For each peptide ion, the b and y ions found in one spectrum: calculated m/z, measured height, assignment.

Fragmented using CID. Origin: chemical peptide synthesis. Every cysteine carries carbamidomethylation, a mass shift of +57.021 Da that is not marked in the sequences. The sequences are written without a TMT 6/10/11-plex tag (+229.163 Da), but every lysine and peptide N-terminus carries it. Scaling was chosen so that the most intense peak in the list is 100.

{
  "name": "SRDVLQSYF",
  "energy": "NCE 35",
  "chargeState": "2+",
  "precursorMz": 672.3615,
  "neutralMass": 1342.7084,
  "ms2": [[317.202, 2.0, "b1"], [329.150, 9.0, "y2"], [344.203, 4.0, "b4^2+"], [400.745, 6.0, "b5^2+"], [416.182, 1.0, "y3"], [464.774, 25.0, "b6^2+"], [473.303, 6.0, "b2"], [508.290, 49.0, "b7^2+"], [514.264, 2.0, "y8^2+"], [544.240, 7.0, "y4"], [588.330, 35.0, "b3"], [589.822, 100.0, "b8^2+"], [657.324, 10.0, "y5"], [687.399, 3.0, "b4"], [756.393, 4.0, "y6"], [800.483, 10.0, "b5"], [928.541, 15.0, "b6"], [1015.573, 13.0, "b7"], [1178.637, 3.0, "b8"]]
}

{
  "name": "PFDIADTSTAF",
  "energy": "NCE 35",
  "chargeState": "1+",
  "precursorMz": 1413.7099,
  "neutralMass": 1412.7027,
  "ms2": [[474.291, 5.0, "b2"], [589.318, 65.0, "b3"], [702.402, 21.0, "b4"], [773.440, 18.0, "b5"], [888.466, 100.0, "b6"], [989.514, 24.0, "b7"], [1076.546, 22.0, "b8"], [1177.594, 25.0, "b9"], [1248.631, 71.0, "b10"]]
}

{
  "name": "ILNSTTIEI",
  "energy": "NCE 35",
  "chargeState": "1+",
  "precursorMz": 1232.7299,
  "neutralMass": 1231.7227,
  "ms2": [[456.338, 8.0, "b2"], [570.381, 11.0, "b3"], [657.413, 12.0, "b4"], [758.461, 20.0, "b5"], [859.509, 52.0, "b6"], [890.483, 3.0, "y8"], [972.593, 71.0, "b7"], [1101.635, 100.0, "b8"]]
}

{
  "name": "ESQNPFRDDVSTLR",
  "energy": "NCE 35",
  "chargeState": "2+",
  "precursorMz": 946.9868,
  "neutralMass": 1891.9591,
  "ms2": [[476.283, 3.8, "y4"], [574.303, 3.8, "b3"], [575.351, 96.1, "y5"], [602.301, 3.8, "b8^2+"], [659.815, 15.4, "b9^2+"], [688.346, 15.4, "b4"], [690.378, 42.3, "y6"], [767.884, 69.2, "y13^2+"], [785.399, 3.8, "b5"], [803.389, 3.8, "b12^2+"], [805.405, 11.5, "y7"], [859.931, 11.5, "b13^2+"], [932.468, 7.7, "b6"], [1088.569, 7.7, "b7"], [1203.596, 46.1, "b8"], [1205.627, 7.7, "y10"], [1318.623, 100.0, "b9"], [1319.670, 42.3, "y11"], [1417.691, 3.8, "b10"], [1718.855, 15.4, "b13"]]
}

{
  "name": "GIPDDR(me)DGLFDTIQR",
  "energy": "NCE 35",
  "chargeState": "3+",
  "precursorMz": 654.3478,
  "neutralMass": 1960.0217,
  "ms2": [[287.192, 2.0, "b1"], [400.276, 5.0, "b2"], [449.253, 1.0, "b6^2+"], [506.767, 5.0, "b7^2+"], [517.309, 16.0, "y4"], [532.772, 2.0, "y9^2+"], [591.819, 2.0, "b9^2+"], [612.355, 52.0, "b4"], [617.831, 12.0, "y10^2+"], [632.336, 9.0, "y5"], [675.344, 100.0, "y11^2+"], [722.867, 24.0, "b11^2+"], [727.382, 6.0, "b5"], [773.391, 3.0, "b12^2+"], [779.405, 4.0, "y6"], [781.384, 3.0, "y13^2+"], [829.933, 7.0, "b13^2+"], [837.926, 1.0, "y14^2+"], [892.489, 2.0, "y7"], [893.962, 6.0, "b14^2+"], [949.510, 5.0, "y8"], [1064.537, 2.0, "y9"]]
}

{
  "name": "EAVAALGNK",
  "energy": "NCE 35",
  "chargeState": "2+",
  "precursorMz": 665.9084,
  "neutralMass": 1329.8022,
  "ms2": [[359.213, 37.0, "b1"], [376.276, 25.0, "y1"], [430.250, 59.0, "b2"], [451.287, 3.0, "y7^2+"], [490.319, 19.0, "y2"], [529.318, 86.0, "b3"], [547.340, 97.0, "y3"], [600.355, 95.0, "b4"], [660.424, 35.0, "y4"], [671.393, 47.0, "b5"], [731.461, 62.0, "y5"], [784.477, 60.0, "b6"], [802.498, 100.0, "y6"], [841.498, 16.0, "b7"], [901.567, 38.0, "y7"], [955.541, 16.0, "b8"], [972.604, 47.0, "y8"]]
}

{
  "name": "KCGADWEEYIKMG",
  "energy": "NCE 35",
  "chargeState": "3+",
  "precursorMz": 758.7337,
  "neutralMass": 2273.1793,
  "ms2": [[294.218, 1.0, "b1^2+"], [374.233, 2.0, "b2^2+"], [402.744, 3.0, "b3^2+"], [438.262, 3.0, "b4^2+"], [495.776, 100.0, "b5^2+"], [564.338, 26.0, "y3"], [587.428, 4.0, "b1"], [588.815, 14.0, "b6^2+"], [653.337, 34.0, "b7^2+"], [677.422, 17.0, "y4"], [700.342, 3.0, "y9^2+"], [717.858, 54.0, "b8^2+"], [735.860, 2.0, "y10^2+"], [799.390, 39.0, "b9^2+"], [840.485, 19.0, "y5"], [855.932, 18.0, "b10^2+"], [875.517, 1.0, "b4"], [969.528, 16.0, "y6"], [990.544, 6.0, "b5"], [1034.561, 1.0, "b11^2+"], [1098.570, 7.0, "y7"], [1100.081, 1.0, "b12^2+"], [1176.624, 1.0, "b6"], [1284.650, 29.0, "y8"], [1305.666, 2.0, "b7"], [1434.709, 1.0, "b8"]]
}

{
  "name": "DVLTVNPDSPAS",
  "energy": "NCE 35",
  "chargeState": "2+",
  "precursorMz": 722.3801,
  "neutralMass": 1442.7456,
  "ms2": [[274.140, 15.5, "y3"], [345.197, 11.3, "b1"], [361.172, 2.8, "y4"], [444.266, 5.6, "b2"], [557.350, 11.3, "b3"], [573.251, 69.0, "y6"], [658.397, 15.5, "b4"], [687.294, 100.0, "y7"], [757.466, 80.3, "b5"], [786.363, 7.0, "y8"], [871.509, 91.6, "b6"], [887.411, 7.0, "y9"], [968.561, 2.8, "b7"], [1000.495, 2.8, "y10"], [1083.588, 4.2, "b8"], [1099.563, 5.6, "y11"], [1170.620, 45.1, "b9"], [1267.673, 2.8, "b10"]]
}

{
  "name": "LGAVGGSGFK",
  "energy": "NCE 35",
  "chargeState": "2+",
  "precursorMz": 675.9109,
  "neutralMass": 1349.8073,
  "ms2": [[343.254, 22.0, "b1"], [376.276, 23.0, "y1"], [400.276, 21.0, "b2"], [440.758, 1.0, "y7^2+"], [471.313, 60.0, "b3"], [523.344, 7.0, "y2"], [570.381, 58.0, "b4"], [580.366, 21.0, "y3"], [627.403, 20.0, "b5"], [684.424, 7.0, "b6"], [724.419, 21.0, "y5"], [771.456, 12.0, "b7"], [781.441, 100.0, "y6"], [828.478, 7.0, "b8"], [880.509, 44.0, "y7"], [951.546, 15.0, "y8"], [975.546, 15.0, "b9"], [1008.568, 65.0, "y9"]]
}